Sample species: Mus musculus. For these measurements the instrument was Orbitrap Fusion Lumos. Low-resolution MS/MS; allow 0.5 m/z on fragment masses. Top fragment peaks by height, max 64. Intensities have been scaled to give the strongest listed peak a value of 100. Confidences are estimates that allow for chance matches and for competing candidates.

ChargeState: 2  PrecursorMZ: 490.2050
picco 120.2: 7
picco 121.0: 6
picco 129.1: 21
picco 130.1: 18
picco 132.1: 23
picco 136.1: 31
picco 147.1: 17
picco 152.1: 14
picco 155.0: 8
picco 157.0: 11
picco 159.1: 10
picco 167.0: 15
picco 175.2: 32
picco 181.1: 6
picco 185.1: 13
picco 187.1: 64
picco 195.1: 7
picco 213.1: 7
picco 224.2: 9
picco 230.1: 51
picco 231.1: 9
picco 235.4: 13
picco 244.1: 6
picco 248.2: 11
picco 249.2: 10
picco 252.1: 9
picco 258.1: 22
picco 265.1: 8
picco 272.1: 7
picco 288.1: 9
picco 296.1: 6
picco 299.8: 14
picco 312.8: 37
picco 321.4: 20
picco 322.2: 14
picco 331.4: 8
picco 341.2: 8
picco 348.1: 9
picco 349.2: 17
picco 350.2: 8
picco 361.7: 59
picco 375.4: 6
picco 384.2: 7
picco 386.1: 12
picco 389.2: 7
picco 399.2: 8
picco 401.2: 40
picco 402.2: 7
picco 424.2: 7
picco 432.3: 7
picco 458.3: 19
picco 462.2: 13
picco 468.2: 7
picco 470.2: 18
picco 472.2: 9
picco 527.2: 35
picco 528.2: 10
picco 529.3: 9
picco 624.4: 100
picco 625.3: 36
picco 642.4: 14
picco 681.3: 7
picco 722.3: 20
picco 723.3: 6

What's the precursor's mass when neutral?
Evaluating 2 × (m/z − 1.00728) gives 978.395 Da.

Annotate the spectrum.
y1 +R = 175.2; y3 +PE = 401.2; y6 +PGS(+79.97) = 722.3; y6^2 = 361.7; b2 +AW = 258.1; y1-18 = 157.0; y4-98 = 470.2; y5-98 = 527.2; y6-98 = 624.4; y6-98^2 = 312.8; a2 = 230.1; imm. W = 159.1; y3 isotope = 402.2; y5-98 isotope = 528.2; y6 isotope = 723.3

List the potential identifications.
AWPGS(+79.97)PER
ID confidence: 99%

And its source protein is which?
Voltage-dependent P/Q-type calcium channel subunit alpha-1A (Cacna1a, P97445), residues 863 to 870.